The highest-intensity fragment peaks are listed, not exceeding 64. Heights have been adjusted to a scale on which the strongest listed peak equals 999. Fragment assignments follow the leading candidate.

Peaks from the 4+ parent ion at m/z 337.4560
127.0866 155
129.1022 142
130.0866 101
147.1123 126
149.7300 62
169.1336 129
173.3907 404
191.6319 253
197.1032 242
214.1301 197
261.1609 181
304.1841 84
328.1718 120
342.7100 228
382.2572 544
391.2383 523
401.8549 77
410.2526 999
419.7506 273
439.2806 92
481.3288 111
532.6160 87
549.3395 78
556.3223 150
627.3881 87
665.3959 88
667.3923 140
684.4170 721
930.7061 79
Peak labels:
147.1123 y1 +K
627.3881 y5
684.4170 y6 +G
342.7100 y6++
391.2383 y7++ +P
261.1609 y7+++
419.7506 y8++ +G
214.1301 b2 +GR
410.2526 b4 +PV
129.1022 y1-H2O
130.0866 y1-NH3
667.3923 y6-NH3
197.1032 b2-NH3
382.2572 a4
328.1718 internal GNR
Peptide call: GRPVVGPGNRPLK, near certain
Modified residues: none
Formula: C59H103N21O15
Explained intensity: 71%
Cleavages seen: 7 of 12
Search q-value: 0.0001
Protein's organism: Ferrimicrobium acidiphilum
Observed mass: 1345.795 Da

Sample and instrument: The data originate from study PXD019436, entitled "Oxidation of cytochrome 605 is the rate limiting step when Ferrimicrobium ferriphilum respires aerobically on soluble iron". Origin (species): Ferrimicrobium acidiphilum DSM 19497. Sample conditions: run type: fraction series; strain: DSM 19497; material: cells; fraction: basic reverse phase fraction 02. Proteins were proteolysed with trypsin. MS instrument: Orbitrap Fusion | fragmentation: HCD.